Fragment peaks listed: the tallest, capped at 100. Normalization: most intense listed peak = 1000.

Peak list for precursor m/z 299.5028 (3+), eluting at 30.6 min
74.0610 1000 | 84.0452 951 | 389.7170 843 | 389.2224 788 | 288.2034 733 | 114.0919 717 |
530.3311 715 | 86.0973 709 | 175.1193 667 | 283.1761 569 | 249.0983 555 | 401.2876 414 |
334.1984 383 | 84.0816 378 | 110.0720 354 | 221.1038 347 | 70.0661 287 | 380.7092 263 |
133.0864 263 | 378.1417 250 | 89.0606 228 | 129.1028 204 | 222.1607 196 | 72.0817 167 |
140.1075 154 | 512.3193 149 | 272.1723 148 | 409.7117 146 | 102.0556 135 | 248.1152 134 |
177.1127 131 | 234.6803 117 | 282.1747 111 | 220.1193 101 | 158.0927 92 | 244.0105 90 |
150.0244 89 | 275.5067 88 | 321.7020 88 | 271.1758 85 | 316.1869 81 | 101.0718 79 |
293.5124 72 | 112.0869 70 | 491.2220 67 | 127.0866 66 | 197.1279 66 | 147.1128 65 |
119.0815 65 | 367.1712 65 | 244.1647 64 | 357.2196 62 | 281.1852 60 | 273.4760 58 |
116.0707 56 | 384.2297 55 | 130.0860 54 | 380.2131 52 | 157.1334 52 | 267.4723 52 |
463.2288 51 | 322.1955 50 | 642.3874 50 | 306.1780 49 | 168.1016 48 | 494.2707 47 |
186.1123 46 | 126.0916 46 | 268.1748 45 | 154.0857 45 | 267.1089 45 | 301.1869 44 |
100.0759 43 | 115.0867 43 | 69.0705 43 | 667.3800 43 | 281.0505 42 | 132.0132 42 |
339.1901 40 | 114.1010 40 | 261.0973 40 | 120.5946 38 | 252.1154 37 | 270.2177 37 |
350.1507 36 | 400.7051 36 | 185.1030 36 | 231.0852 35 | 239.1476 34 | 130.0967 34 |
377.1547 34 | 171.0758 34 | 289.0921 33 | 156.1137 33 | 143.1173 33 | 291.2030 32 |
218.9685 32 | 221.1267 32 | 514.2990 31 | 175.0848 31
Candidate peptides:
1. TQHEILR (confident, 99%)
PTMs: none; Molecular formula: C38H65N13O12; Theoretical neutral mass: 895.4876 Da; Intensity explained: 53%; Cleavages seen: 5 of 6; From protein: Protein ERGIC-53 (LMAN1, P49257); Precursor neutral mass: 895.487 Da; Order not shown by the fragments: T1-Q2
Identified fragments: 74.0610 is a1 | 84.0452 is imm. E-18 | 86.0973 is imm. L/I | 101.0718 is imm. Q | 102.0556 is imm. E | 110.0720 is imm. H | 112.0869 is imm. R-17 | 158.0927 is y1-17 | 175.0848 is b3-18^2 | 175.1193 is y1 | 249.0983 is internal HE-18 | 267.1089 is internal HE | 271.1758 is y2-17 | 288.2034 is y2 | 334.1984 is y5^2 | 350.1507 is b3-17 | 367.1712 is b3 | 389.2224 is y6-18^2 | 389.7170 is y6-17^2 | 401.2876 is y3 | 512.3193 is y4-18 | 530.3311 is y4

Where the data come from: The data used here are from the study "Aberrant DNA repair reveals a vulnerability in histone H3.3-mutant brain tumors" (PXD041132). Sample origin: Homo sapiens. Experimental condition: strain: U2OS; material: cells (histone gel bands from total extract). The protein sample was treated with trypsin for digestion. Tandem mass spectra were obtained on Q Exactive HF by means of HCD fragmentation.